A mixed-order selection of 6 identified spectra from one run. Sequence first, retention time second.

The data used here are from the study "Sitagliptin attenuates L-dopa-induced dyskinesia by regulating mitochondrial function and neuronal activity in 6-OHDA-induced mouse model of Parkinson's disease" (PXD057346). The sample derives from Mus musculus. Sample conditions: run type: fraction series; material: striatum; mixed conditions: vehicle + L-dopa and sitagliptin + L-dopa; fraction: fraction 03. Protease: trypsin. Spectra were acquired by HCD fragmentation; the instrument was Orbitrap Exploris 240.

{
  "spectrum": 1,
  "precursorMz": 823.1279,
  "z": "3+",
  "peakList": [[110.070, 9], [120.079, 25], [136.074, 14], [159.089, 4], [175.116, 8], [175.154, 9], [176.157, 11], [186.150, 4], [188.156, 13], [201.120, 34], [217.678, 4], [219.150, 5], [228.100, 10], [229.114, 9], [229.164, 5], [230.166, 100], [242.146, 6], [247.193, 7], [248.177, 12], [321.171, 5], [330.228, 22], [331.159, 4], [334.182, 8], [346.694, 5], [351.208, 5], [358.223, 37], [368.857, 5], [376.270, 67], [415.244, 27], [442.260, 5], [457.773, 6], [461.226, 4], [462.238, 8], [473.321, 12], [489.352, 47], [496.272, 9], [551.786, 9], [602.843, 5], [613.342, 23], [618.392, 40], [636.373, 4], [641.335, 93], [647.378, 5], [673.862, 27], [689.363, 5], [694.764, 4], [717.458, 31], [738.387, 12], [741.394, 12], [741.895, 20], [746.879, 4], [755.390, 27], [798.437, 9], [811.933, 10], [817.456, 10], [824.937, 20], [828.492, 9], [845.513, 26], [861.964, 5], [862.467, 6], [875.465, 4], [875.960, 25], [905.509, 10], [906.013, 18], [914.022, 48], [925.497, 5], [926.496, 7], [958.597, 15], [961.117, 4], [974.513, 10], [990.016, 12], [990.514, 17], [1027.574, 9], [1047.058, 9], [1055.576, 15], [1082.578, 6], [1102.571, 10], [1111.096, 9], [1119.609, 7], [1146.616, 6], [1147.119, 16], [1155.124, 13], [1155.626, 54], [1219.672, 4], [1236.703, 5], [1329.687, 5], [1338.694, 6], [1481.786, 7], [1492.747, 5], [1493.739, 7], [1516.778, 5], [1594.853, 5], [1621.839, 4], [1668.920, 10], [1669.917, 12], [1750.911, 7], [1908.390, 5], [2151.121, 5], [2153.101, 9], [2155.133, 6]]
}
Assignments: y1 = 376.270; y2 = 489.352; y3 = 618.392; y4 = 717.458; y5 = 845.513; y6 = 958.597; y13^2 = 914.022; y16^2 = 1055.576; b1 = 358.223; b2 = 415.244; b4 = 641.335; b5 = 738.387; b7^2 = 496.272; b10^2 = 673.862; b11^2 = 755.390; b12^2 = 811.933; b13 = 1750.911; b13^2 = 875.960; b14^2 = 925.497; b15^2 = 990.016; y5-NH3 = 828.492; y13-NH3^2 = 905.509; y16-NH3^2 = 1047.058; b7-NH3 = 974.513; b8-NH3 = 1102.571; b8-NH3^2 = 551.786; b10-NH3 = 1329.687; b11-NH3 = 1492.747; b11-NH3^2 = 746.879; a1 = 330.228; a4 = 613.342; precursor-NH3^3 = 817.456; int. VE-CO = 201.120; int. VE = 229.114; int. QL = 242.146; int. PPR = 351.208; imm. Y = 136.074; cleaved tag = 230.166; y13-NH3^2 M+1 = 906.013; b15^2 M+1 = 990.514; b11-NH3 M+1 = 1493.739
Proposed peptide: [+229.1629]-QGPEPPRQLNYIQVELK[+229.1629]
Probability: 99%
Retention time: 68.7 min

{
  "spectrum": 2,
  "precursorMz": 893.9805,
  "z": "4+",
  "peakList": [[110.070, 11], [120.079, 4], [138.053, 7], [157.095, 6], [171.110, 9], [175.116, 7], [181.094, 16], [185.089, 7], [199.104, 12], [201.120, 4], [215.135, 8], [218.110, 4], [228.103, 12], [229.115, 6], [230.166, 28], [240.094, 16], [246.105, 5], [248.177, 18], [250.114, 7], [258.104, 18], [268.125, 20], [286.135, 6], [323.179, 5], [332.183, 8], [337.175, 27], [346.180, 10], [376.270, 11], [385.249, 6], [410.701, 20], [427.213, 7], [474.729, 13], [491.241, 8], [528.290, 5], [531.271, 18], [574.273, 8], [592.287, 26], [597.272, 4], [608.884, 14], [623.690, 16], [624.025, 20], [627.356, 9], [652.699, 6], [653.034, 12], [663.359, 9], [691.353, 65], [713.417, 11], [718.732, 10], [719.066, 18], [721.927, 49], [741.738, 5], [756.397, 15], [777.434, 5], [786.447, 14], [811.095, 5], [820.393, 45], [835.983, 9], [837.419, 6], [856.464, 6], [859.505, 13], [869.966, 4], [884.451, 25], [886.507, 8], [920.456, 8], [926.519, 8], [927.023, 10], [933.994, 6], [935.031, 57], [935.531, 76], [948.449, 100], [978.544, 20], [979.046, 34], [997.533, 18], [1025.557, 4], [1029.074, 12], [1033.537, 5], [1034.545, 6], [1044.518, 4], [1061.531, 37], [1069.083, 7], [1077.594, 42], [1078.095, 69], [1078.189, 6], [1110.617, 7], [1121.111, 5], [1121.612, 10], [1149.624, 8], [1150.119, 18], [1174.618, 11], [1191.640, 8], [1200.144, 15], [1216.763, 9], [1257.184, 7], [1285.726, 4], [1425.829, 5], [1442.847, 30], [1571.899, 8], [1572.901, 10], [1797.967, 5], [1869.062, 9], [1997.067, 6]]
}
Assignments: y1 = 376.270; y5 = 859.505; y6 = 1216.763; y6^2 = 608.884; y8 = 1442.847; y8^2 = 721.927; y9 = 1571.899; y9^2 = 786.447; y10^2 = 835.983; y11^2 = 886.507; y12 = 1869.062; y12^2 = 935.031; y12^3 = 623.690; y13^2 = 978.544; y13^3 = 652.699; y14^2 = 1029.074; y15^2 = 1077.594; y15^3 = 718.732; y16^2 = 1121.111; y17^2 = 1149.624; y18^2 = 1200.144; b2 = 491.241; b3 = 592.287; b4 = 691.353; b5 = 820.393; b6 = 948.449; b7 = 1061.531; b8 = 1174.618; y8-NH3 = 1425.829; y8-NH3^2 = 713.417; y9-H2O^2 = 777.434; y12-NH3^2 = 926.519; y15-NH3^2 = 1069.083; y18-NH3^2 = 1191.640; b3-CH4SO = 528.290; b3-H2O = 574.273; b4-CH4SO = 627.356; b5-CH4SO = 756.397; b6-CH4SO = 884.451; b7-CH4SO = 997.533; b7-NH3 = 1044.518; b8-CH4SO = 1110.617; a4 = 663.359; a6 = 920.456; a7 = 1033.537; int. SP-CO = 157.095; int. PT-CO = 171.110; int. PT-H2O = 181.094; int. SP = 185.089; int. PT = 199.104; int. TV = 201.120; int. LT = 215.135; int. VE = 229.115; int. EQ-H2O = 240.094; int. TGS = 246.105; int. EQ = 258.104; int. SPT-H2O = 268.125; int. SPT = 286.135; int. PTVE = 427.213; cleaved tag = 230.166; y12^3 M+1 = 624.025; y13^3 M+1 = 653.034; y15^3 M+1 = 719.066; y12-NH3^2 M+1 = 927.023; y12^2 M+1 = 935.531; y13^2 M+1 = 979.046; a7 M+1 = 1034.545; y15^2 M+1 = 1078.095; y16^2 M+1 = 1121.612; y17^2 M+1 = 1150.119; y9 M+1 = 1572.901
Proposed peptide: [+229.1629]-NM[+15.9949]TVEQLLTGSPTSPTVEPEK[+229.1629]PTREK[+229.1629]
Probability: 99%
Retention time: 63.3 min

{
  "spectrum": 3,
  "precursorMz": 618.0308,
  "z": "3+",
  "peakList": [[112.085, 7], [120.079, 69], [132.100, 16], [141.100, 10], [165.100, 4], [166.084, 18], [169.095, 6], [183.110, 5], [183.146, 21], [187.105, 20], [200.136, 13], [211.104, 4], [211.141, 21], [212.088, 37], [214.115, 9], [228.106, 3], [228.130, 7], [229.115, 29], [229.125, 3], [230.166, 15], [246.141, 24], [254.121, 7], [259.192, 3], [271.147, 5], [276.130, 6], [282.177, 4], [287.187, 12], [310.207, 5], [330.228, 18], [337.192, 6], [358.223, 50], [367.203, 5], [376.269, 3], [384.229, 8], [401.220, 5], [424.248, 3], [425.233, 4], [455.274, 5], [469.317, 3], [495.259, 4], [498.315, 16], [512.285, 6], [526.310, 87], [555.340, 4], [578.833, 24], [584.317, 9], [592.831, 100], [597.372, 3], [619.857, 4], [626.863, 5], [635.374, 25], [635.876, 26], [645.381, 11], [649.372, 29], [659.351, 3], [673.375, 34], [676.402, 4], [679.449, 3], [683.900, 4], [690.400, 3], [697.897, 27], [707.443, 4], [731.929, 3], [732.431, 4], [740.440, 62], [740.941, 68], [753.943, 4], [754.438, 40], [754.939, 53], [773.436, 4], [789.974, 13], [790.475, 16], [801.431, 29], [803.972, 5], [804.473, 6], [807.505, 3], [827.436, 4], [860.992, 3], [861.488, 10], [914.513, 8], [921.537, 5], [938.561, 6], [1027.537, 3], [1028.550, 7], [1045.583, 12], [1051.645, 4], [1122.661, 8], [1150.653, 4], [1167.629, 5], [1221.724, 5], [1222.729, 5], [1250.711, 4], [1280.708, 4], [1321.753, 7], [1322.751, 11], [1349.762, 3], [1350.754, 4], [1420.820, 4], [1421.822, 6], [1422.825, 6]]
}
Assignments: y1 = 132.100; y2 = 246.141; y5 = 555.340; y8 = 938.561; y9 = 1051.645; b1 = 287.187; b2 = 358.223; b3 = 455.274; b4 = 526.310; b5 = 673.375; b6 = 801.431; b7 = 914.513; b8 = 1028.550; b9^2 = 592.831; b10^2 = 649.372; b11^2 = 697.897; b12^2 = 754.438; b13^2 = 803.972; b14^2 = 860.992; y2-H2O = 228.130; y2-NH3 = 229.115; y8-NH3 = 921.537; b9-NH3 = 1167.629; b9-NH3^2 = 584.317; b10-NH3 = 1280.708; a1 = 259.192; a2 = 330.228; a4 = 498.315; a5 = 645.381; a6 = 773.436; int. AP-CO = 141.100; int. AP = 169.095; int. IP-CO = 183.146; int. IP = 211.141; int. VN = 214.115; int. NR = 271.147; int. FQ = 276.130; int. PLV = 310.207; int. LNR = 384.229; int. PLVN = 424.248; int. QLNR = 512.285; imm. R-NH3 = 112.085; imm. F = 120.079; cleaved tag = 230.166; b12^2 M+1 = 754.939; b13^2 M+1 = 804.473
Proposed peptide: [+229.1629]-GAPAFQLNRIPLVNL
Probability: 99%
Retention time: 103.4 min

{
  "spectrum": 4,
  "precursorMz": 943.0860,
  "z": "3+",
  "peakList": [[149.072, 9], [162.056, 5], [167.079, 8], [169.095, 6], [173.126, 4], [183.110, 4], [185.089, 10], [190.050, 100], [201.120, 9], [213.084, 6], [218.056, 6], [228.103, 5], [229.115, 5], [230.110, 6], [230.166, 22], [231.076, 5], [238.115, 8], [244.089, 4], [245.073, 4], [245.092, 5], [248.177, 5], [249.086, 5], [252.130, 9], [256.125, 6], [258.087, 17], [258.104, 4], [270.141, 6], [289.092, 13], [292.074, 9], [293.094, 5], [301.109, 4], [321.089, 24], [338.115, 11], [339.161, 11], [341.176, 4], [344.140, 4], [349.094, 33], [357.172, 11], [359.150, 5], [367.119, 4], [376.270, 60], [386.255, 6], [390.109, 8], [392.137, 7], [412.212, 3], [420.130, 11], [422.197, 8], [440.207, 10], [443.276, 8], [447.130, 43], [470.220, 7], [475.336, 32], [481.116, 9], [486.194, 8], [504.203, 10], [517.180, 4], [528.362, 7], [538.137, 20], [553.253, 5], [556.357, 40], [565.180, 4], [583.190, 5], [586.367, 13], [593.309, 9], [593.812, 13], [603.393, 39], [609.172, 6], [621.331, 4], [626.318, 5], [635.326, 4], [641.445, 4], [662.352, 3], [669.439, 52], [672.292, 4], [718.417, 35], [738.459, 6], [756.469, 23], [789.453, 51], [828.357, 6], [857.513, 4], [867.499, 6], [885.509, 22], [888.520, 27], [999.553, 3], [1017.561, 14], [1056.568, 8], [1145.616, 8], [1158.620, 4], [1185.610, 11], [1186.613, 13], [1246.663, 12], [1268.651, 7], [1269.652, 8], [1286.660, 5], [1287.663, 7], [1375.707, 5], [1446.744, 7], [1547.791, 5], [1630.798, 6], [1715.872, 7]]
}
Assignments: y1 = 376.270; y2 = 475.336; y3 = 603.393; y4 = 718.417; y5 = 789.453; y6 = 888.520; y7 = 1017.561; y8 = 1145.616; y9 = 1246.663; y10 = 1375.707; y11 = 1446.744; y12 = 1547.791; y14 = 1715.872; b1 = 190.050; b2 = 321.089; b3 = 481.116; b4 = 538.137; b5 = 609.172; y3-NH3 = 586.367; y7-H2O = 999.553; a1 = 162.056; a2 = 293.094; int. PS-H2O = 167.079; int. AP = 169.095; int. PS = 185.089; int. EV-CO = 201.120; int. C[+57.0215]G = 218.056; int. EV = 229.115; int. TQ = 230.110; int. TM[+15.9949]-H2O = 231.076; int. APS-H2O = 238.115; int. DQ = 244.089; int. M[+15.9949]P = 245.092; int. TM[+15.9949] = 249.086; int. PAT-H2O = 252.130; int. APS = 256.125; int. QE = 258.104; int. PAT = 270.141; int. C[+57.0215]GA = 289.092; int. MC[+57.0215] = 292.074; int. QEV-H2O = 339.161; int. PATA = 341.176; int. MC[+57.0215]G = 349.094; int. QEV = 357.172; int. ETQ = 359.150; int. MC[+57.0215]GA = 420.130; int. PATAE = 470.220; int. PSATM[+15.9949] = 504.203; cleaved tag = 230.166
Proposed peptide: [+42.0106]-M[+15.9949]MC[+57.0215]GAPSATM[+15.9949]PATAETQEVADQVK[+229.1629]
Probability: 95%
Retention time: 74.5 min

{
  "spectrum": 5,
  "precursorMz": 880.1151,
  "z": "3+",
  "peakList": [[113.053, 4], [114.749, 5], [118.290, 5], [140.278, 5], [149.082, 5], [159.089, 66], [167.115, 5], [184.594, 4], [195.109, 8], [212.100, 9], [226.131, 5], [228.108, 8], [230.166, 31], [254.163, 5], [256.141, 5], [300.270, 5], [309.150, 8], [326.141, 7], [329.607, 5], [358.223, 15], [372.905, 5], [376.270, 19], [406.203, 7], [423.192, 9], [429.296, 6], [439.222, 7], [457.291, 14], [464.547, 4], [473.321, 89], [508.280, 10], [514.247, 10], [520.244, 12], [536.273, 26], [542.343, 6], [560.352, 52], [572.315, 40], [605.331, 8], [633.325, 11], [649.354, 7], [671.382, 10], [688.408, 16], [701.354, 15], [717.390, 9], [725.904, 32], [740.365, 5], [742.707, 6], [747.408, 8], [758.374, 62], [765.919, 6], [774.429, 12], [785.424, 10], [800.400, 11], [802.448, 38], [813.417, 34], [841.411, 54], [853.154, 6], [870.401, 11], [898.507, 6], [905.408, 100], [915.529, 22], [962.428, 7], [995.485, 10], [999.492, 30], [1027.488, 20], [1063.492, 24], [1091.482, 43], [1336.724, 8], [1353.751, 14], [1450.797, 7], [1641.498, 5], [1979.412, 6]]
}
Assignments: y1 = 376.270; y2 = 473.321; y3 = 560.352; y4 = 688.408; y5 = 802.448; y6 = 915.529; y10 = 1353.751; y11 = 1450.797; y11^2 = 725.904; y12^2 = 774.429; b1 = 358.223; b2 = 457.291; b3 = 572.315; b4 = 701.354; b5 = 758.374; b6 = 905.408; b7 = 1091.482; y3-H2O = 542.343; y4-NH3 = 671.382; y5-NH3 = 785.424; y6-NH3 = 898.507; y10-NH3 = 1336.724; y11-NH3^2 = 717.390; y12-NH3^2 = 765.919; b5-H2O = 740.365; b6-CH4SO = 841.411; b7-CH4SO = 1027.488; a2 = 429.296; a7 = 1063.492; int. PP-CO = 167.115; int. PP = 195.109; int. PN = 212.100; int. PPN = 309.150; int. PNN = 326.141; int. PPPN = 406.203; int. PPNN = 423.192; int. PNNL = 439.222; int. PPPNN = 520.244; int. PPNNL = 536.273; int. PPPNNL = 633.325; int. PPNNLL = 649.354; imm. W = 159.089; cleaved tag = 230.166
Proposed peptide: [+229.1629]-QVDEGM[+15.9949]WPPPNNLLNQSPK[+229.1629]
Probability: 99%
Retention time: 78.0 min

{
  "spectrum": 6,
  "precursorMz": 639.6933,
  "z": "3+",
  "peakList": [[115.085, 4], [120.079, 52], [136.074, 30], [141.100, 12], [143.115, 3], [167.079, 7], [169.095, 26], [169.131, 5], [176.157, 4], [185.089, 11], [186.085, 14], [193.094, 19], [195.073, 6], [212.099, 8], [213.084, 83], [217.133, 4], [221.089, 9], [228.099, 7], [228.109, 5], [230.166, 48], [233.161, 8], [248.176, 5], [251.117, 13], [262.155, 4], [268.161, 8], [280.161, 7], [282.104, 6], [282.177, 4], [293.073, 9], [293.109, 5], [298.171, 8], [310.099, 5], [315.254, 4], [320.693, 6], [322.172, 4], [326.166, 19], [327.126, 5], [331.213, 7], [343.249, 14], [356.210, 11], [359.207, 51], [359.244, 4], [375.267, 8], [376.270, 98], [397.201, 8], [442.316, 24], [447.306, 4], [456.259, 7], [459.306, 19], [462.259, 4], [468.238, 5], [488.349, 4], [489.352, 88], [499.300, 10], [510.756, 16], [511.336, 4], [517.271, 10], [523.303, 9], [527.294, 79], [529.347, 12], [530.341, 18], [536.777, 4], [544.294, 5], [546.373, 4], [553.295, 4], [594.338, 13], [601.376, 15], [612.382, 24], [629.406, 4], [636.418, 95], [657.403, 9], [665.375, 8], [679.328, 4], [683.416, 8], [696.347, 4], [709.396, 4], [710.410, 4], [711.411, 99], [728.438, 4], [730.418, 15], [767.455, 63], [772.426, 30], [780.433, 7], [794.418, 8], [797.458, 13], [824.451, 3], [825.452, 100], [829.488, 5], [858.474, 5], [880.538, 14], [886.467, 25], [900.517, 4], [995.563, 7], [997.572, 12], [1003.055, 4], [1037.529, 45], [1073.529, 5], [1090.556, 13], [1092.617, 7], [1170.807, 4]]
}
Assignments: y1 = 376.270; y2 = 489.352; y3 = 636.418; y4 = 767.455; y5 = 880.538; y6 = 995.563; y7 = 1092.617; b1 = 359.207; b2 = 456.259; b3 = 527.294; b5 = 711.411; b6 = 825.452; b8 = 1037.529; y1-NH3 = 359.244; a1 = 331.213; a3 = 499.300; a5 = 683.416; a6 = 797.458; int. PA-CO = 141.100; int. PA = 169.095; int. PD-CO = 185.089; int. AN = 186.085; int. NP = 212.099; int. PD = 213.084; int. PAI = 282.177; int. PDI = 326.166; int. NPD = 327.126; imm. F = 120.079; cleaved tag = 230.166
Proposed peptide: [+229.1629]-EPAIANPDIMFIK[+229.1629]
Probability: 99%
Retention time: 94.0 min